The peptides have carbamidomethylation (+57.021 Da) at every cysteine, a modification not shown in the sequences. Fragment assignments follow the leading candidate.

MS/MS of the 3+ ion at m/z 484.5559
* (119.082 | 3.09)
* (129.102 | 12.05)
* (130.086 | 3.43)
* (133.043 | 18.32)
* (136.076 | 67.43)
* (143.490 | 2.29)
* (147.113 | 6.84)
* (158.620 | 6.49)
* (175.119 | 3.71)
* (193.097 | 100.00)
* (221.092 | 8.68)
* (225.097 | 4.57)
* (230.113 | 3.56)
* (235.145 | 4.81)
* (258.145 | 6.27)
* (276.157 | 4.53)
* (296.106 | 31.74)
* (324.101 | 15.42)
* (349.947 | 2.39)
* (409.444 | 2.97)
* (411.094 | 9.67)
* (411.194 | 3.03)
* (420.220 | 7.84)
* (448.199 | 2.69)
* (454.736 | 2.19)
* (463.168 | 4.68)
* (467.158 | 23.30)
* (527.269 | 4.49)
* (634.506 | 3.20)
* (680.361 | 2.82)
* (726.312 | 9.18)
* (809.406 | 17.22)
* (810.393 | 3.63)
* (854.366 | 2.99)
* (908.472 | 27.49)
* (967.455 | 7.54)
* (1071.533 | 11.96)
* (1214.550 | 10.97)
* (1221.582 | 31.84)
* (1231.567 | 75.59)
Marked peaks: y(1)-H2O at 129.102, y(1)-NH3 at 130.086, imm. C(cam) at 133.043, imm. Y at 136.076, y(1) at 147.113, a(2) at 193.097, b(2) at 221.092, y(2)-H2O at 258.145, y(2) at 276.157, internal YC-CO at 296.106, internal YC at 324.101, y(9)³⁺ at 411.194, y(7)²⁺ at 454.736, y(8)-H2O²⁺ at 527.269, y(5) at 680.361, y(6) at 809.406, y(7) at 908.472, y(8) at 1071.533, y(9)-NH3 at 1214.550, y(9) at 1231.567
Candidate: GYCYVEFKEEK
Confidence in the match: secure
Alternative assignments: none
PTMs: only the fixed ones; Formula: C66H94N14O21S; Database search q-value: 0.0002; From protein: Spliceosome associated factor 3, U4/U6 recycling protein (SART3, Q15020); Position in protein: 747-757; Organism: Homo sapiens; Precursor neutral mass: 1450.646 Da

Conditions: Species: Homo sapiens. Conditions of this sample: strain: HCT116; material: cells; treatment: DSP crosslinking; extract: immunoprecipitation, on-bead tryptic digest. Cleaved with trypsin. Run on Q Exactive Plus. Peaks come from MaxQuant's processed lists, in which most multiply charged fragments are given as 1+.